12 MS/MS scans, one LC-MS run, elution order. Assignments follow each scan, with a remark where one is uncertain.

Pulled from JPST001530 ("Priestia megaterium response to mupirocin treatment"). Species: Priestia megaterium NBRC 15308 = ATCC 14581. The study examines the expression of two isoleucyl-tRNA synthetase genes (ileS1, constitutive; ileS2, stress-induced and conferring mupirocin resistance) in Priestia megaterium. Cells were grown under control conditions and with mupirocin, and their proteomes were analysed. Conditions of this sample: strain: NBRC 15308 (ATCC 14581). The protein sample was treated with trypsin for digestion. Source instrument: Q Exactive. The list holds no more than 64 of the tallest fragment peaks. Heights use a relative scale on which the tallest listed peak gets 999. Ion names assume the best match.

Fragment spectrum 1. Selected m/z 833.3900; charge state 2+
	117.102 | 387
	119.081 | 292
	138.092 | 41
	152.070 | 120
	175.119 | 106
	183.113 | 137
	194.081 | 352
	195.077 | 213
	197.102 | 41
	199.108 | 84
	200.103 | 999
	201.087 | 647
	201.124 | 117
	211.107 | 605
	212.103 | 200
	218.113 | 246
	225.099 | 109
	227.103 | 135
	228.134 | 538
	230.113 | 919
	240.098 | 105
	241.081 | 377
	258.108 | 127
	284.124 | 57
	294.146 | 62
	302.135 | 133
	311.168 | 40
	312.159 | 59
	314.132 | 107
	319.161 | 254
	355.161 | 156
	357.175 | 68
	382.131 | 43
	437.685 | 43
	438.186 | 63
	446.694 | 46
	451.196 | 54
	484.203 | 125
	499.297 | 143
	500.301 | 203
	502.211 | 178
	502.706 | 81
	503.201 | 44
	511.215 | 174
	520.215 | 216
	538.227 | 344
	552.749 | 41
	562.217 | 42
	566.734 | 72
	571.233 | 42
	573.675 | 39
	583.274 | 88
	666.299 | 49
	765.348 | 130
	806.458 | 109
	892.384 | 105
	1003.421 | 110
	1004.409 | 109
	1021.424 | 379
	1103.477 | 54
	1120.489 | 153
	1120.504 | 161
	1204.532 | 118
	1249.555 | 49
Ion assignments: 200.103 = y2-H2O, 201.087 = y2-NH3, 211.107 = b2-NH3, 218.113 = y2, 228.134 = b2, 302.135 = y3-NH3, 314.132 = int PES, 319.161 = y3, 355.161 = int QPE, 357.175 = int QEV, 451.196 = int PESH, 484.203 = int PEQE, 538.227 = int PESHS, 583.274 = int PEQEV, 765.348 = b7
Peptide matches:
  VQPESHSPEQEVTQA	80%
Observed mass: 1664.765 Da

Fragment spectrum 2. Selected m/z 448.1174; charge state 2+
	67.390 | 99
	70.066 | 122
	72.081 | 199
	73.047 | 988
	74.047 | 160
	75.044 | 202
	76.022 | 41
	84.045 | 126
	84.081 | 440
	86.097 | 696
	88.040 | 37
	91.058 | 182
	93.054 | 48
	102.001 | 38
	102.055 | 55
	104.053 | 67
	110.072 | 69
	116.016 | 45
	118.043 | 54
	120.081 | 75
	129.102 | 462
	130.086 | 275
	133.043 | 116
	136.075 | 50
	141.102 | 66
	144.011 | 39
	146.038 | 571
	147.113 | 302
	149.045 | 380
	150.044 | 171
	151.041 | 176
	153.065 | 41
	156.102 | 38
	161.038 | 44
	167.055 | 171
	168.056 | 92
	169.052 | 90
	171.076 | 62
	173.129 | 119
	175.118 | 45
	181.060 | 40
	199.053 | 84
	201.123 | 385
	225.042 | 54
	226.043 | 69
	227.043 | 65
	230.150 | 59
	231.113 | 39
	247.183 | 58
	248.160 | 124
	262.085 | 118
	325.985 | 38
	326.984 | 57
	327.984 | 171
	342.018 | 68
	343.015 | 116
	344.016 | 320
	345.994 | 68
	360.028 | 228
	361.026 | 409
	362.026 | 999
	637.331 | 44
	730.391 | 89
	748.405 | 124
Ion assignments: no assignments
Peptide matches: unassigned
Observed mass: 894.220 Da

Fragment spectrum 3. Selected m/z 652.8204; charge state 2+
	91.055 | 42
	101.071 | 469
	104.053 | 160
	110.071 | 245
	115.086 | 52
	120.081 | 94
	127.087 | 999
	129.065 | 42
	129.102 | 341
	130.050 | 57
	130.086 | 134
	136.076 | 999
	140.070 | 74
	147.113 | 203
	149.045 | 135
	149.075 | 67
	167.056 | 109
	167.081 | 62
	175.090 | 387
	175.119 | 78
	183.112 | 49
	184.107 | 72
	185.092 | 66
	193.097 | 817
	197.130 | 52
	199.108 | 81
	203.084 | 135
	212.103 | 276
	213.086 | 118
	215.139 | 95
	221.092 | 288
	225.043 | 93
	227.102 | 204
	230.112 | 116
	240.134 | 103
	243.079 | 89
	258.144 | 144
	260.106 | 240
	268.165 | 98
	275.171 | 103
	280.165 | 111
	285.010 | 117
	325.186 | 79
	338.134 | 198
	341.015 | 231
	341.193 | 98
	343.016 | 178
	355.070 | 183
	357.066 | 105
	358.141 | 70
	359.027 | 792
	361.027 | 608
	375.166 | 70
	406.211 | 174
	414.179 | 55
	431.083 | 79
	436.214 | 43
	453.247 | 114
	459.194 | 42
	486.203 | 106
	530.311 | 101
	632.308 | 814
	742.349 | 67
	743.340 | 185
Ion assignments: 101.071 = imm. Q, 104.053 = imm. M, 129.102 = y1-H2O, 130.086 = y1-NH3, 147.113 = y1, 175.090 = a2, 203.084 = b2, 258.144 = y2-NH3, 275.171 = y2, 358.141 = int PEM, 406.211 = y3, 414.179 = b4-H2O, 486.203 = int QPEM, 632.308 = y5, 742.349 = y6-H2O, 743.340 = y6-NH3
Peptide matches:
  AMQTLQPEMQK	90%
PTMs: none
Intensity explained: 28%
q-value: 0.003
Observed mass: 1303.626 Da

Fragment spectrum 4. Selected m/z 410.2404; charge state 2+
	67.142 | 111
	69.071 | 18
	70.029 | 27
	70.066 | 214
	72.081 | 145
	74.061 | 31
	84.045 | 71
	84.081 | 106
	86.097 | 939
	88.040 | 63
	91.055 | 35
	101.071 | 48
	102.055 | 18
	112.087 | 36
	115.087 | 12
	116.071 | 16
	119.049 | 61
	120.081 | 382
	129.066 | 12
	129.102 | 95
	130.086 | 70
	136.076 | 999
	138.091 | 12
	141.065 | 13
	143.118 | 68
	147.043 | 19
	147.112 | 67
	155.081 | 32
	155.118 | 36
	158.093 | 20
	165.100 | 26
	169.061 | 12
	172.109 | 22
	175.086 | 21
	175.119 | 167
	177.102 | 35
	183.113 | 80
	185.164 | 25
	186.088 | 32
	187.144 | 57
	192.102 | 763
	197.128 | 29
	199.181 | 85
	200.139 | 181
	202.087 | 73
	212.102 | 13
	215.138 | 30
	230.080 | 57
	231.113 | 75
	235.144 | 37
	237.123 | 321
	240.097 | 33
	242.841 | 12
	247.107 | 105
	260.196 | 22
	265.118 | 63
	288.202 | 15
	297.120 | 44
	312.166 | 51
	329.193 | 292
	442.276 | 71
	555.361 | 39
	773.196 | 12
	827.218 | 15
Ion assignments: 70.066 = imm. P, 74.061 = imm. T, 86.097 = imm. L/I, 112.087 = imm. R-NH3, 136.076 = imm. Y, 155.081 = int PG, 158.093 = y1-NH3, 175.119 = y1, 187.144 = int TI-CO, 197.128 = int TI-H2O, 215.138 = int TI, 237.123 = a2, 247.107 = b2-H2O, 265.118 = b2, 312.166 = y3-NH3, 329.193 = y3, 442.276 = y4, 555.361 = y5
Peptide matches:
  YTIIPGR	65%
Observed mass: 818.466 Da

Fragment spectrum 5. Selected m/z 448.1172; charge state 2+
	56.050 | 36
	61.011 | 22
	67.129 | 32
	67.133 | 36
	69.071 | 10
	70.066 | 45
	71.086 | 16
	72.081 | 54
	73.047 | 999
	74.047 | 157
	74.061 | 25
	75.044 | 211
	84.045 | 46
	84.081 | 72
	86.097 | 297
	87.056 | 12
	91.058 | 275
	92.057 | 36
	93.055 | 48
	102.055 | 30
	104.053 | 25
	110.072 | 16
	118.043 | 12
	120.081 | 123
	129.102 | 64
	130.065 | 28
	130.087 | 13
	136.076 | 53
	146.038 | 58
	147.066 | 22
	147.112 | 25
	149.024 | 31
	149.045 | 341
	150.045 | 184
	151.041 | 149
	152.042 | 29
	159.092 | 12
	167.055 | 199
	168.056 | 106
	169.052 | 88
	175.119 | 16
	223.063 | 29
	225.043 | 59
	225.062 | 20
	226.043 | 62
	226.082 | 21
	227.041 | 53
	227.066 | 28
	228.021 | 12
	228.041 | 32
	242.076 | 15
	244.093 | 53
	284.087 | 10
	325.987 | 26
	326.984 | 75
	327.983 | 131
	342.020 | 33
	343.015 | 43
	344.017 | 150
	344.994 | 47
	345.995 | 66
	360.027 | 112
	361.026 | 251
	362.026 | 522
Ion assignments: no assignments
Peptide matches: no peptide assigned
Observed mass: 894.220 Da

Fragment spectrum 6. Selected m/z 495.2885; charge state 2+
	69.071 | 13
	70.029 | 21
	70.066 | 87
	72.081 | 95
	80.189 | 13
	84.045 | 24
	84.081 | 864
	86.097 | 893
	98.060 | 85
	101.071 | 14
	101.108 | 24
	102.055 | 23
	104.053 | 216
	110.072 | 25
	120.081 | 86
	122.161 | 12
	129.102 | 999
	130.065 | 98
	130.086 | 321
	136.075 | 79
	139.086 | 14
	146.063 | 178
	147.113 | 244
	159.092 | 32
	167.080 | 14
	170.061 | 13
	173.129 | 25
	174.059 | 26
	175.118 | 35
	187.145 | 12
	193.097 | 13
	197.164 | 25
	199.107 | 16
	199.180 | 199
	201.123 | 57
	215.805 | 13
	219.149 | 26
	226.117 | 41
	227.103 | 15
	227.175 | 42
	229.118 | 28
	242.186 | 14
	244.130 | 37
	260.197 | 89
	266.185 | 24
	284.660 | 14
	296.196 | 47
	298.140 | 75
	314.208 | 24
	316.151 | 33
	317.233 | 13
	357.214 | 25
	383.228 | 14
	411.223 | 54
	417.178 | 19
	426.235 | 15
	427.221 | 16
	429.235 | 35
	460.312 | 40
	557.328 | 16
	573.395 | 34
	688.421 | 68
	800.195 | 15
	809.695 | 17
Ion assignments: 84.081 = imm. K-NH3, 86.097 = imm. L/I, 101.108 = imm. K, 104.053 = imm. M, 129.102 = y1-H2O, 130.086 = y1-NH3, 146.063 = a1, 147.113 = y1, 174.059 = b1, 242.186 = y2-H2O, 260.197 = y2, 296.196 = int LSL-H2O, 298.140 = int DLS-H2O, 314.208 = int LSL, 316.151 = int DLS, 357.214 = int KDL, 417.178 = b3, 429.235 = int DLSL, 460.312 = y4, 573.395 = y5, 688.421 = y6
Peptide matches:
  [+42.0106]-MKDLSLLK	85%
PTMs: acetylation on the N-terminus
Intensity explained: 74%
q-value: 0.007
Species: Priestia megaterium
Observed mass: 988.562 Da

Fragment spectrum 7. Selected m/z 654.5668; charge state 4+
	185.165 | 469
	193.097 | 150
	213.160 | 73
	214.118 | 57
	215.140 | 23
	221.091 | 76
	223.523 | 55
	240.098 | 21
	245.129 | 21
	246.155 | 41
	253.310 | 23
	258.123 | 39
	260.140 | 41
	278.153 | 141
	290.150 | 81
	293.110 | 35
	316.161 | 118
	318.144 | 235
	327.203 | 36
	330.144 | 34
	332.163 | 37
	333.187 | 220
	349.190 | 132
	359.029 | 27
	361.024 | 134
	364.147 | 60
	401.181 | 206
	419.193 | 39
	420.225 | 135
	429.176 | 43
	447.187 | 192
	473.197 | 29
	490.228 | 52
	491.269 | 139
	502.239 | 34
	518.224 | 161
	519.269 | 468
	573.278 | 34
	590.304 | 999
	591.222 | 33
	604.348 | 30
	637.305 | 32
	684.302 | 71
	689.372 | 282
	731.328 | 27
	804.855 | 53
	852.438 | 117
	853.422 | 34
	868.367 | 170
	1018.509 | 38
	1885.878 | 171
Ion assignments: no assignments
Peptide matches: unidentified
Observed mass: 2614.238 Da

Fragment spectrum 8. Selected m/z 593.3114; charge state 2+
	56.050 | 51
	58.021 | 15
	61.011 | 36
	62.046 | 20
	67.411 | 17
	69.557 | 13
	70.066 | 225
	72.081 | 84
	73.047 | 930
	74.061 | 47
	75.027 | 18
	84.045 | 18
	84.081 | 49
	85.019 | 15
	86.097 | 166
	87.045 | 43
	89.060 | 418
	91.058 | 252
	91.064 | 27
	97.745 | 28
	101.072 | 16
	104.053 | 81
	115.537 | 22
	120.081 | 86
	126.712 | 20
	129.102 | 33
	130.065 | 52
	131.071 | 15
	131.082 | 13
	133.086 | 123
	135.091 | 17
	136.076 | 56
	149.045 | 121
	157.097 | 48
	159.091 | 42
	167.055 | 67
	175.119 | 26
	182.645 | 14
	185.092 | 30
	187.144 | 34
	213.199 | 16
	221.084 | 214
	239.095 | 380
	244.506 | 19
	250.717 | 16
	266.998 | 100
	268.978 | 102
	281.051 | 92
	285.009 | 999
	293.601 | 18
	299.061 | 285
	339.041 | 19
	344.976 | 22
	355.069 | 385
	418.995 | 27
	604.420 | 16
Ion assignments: no assignments
Peptide matches: unassigned
Observed mass: 1184.608 Da

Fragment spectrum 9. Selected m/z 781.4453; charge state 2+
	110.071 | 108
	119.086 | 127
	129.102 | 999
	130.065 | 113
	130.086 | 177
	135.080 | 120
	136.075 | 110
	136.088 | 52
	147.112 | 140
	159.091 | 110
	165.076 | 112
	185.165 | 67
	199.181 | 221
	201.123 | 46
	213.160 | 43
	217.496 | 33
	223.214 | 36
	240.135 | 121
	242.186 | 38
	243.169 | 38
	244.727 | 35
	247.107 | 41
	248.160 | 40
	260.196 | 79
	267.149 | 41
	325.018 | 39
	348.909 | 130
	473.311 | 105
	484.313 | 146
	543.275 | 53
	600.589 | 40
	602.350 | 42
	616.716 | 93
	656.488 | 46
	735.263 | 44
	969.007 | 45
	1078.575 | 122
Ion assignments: 129.102 = y1-H2O, 130.086 = y1-NH3, 147.112 = y1, 199.181 = a2, 242.186 = y2-H2O, 243.169 = y2-NH3, 260.196 = y2, 473.311 = y4, 484.313 = b4, 602.350 = y5, 1078.575 = y9
Peptide matches:
  LLKEFETVENVLK	90%
PTMs: none
Intensity explained: 53%
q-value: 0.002
Species: Priestia megaterium
Observed mass: 1560.876 Da

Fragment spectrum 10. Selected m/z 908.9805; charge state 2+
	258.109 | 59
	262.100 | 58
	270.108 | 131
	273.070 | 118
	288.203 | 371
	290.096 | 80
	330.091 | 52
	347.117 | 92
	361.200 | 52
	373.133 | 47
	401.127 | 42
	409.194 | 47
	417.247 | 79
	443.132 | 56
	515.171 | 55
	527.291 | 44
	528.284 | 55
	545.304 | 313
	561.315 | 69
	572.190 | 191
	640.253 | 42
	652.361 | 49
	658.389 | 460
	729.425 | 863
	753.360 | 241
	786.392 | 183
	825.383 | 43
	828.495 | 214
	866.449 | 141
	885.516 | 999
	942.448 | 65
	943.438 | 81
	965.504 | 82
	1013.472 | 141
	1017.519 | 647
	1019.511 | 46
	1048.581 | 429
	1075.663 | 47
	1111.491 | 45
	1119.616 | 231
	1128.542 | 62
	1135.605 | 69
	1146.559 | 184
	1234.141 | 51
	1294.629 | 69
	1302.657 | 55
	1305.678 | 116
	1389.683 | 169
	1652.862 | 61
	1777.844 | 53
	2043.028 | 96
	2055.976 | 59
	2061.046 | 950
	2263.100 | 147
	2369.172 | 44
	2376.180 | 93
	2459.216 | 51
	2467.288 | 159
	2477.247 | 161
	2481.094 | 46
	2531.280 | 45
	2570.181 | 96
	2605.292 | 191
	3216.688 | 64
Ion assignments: 753.360 = y6, 866.449 = y7, 965.504 = y8, 1135.605 = y10, 1652.862 = b16-H2O
Peptide matches:
  EAVPGDLGLVLPYNTMK	65%
Observed mass: 1815.946 Da
Likely also present: WCGANGIDNVQTLSDHRDLSFGEAYGVAIQELR, charge 4, m/z 909.44; its peaks: 288.203 = y2, 290.096 = b2, 347.117 = b3, 417.247 = y3, 545.304 = y4, 658.389 = y5, 729.425 = y6, 828.495 = y7, 885.516 = y8, 1048.581 = y9, 1119.616 = y10, 1305.678 = y12, 2061.046 = y18, 2263.100 = y20, 2376.180 = y21, 2477.247 = y22, 2605.292 = y23

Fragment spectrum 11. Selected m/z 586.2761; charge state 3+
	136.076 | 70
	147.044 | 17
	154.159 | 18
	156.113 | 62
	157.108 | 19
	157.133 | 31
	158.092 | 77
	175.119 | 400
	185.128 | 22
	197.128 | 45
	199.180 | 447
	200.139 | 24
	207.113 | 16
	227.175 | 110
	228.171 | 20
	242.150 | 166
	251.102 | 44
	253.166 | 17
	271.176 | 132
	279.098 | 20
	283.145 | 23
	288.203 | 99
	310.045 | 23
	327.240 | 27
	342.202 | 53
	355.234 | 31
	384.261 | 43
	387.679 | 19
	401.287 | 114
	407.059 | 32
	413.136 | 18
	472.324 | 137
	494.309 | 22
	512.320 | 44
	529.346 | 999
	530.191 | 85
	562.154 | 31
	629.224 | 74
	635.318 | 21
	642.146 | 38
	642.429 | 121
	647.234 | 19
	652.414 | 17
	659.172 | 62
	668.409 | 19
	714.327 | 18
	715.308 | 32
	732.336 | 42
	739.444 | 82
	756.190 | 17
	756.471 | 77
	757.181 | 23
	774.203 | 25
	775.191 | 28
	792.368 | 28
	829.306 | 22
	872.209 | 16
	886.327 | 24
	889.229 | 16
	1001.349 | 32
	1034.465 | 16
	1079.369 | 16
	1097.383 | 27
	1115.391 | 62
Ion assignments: no assignments
Peptide matches: no peptide assigned
Observed mass: 1755.806 Da

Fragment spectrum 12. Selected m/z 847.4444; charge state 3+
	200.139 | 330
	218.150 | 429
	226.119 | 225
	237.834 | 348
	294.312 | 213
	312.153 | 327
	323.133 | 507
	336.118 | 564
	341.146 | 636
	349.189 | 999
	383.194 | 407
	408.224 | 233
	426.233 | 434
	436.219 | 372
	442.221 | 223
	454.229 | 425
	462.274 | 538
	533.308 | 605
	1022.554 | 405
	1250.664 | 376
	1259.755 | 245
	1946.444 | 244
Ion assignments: 200.139 = y2-H2O, 218.150 = y2, 336.118 = int GYD, 341.146 = b4-H2O, 349.189 = y3, 454.229 = b5-H2O, 462.274 = y4, 533.308 = y5, 1022.554 = y10, 1250.664 = y12
Peptide matches:
  EAASLISAGYDVLLDTSSTIALMAK	90%
PTMs: none
Intensity explained: 58%
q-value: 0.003
Species: Priestia megaterium
Observed mass: 2539.311 Da